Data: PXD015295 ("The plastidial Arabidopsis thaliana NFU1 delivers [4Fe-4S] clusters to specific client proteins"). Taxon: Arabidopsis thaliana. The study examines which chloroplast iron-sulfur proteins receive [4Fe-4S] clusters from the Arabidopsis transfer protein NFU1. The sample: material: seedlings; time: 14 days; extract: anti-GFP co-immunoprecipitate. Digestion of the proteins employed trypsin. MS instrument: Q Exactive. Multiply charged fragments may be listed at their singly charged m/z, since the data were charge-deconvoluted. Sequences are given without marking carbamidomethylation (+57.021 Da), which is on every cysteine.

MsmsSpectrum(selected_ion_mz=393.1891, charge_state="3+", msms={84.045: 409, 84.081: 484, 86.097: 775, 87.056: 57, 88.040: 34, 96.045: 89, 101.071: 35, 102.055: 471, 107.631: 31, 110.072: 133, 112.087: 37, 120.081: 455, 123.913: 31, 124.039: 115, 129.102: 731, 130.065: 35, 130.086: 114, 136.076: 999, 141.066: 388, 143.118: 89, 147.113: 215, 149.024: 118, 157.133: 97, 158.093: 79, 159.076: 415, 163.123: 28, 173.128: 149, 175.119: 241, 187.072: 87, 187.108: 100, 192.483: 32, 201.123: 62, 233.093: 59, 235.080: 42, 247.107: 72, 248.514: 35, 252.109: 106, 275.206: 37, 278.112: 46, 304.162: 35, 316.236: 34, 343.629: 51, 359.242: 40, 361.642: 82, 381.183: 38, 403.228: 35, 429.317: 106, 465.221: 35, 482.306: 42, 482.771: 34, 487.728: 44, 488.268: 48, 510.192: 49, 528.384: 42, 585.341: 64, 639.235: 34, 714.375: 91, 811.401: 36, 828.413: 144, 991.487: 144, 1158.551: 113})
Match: GEYNEFYKK - 0.99
Chemical formula: C55H76N12O17
Theoretical neutral mass: 1176.5451 Da
Precursor error: +0.3 ppm
Intensity explained: 56%
Observed mass: 1176.545 Da
Stretches of unproven order: G1-E2, F6-Y7
Marked peaks: y1 147.113; y2 275.206; y4 585.341; y5 714.375; y6 828.413; y7 991.487; b2 187.072; y1-18 129.102; y1-17 130.086; y6-17 811.401; y7-17^2+ 487.728; a2 159.076; imm. E-18 84.045; imm. K-17 84.081; imm. N 87.056; imm. E 102.055; imm. F 120.081; imm. Y 136.076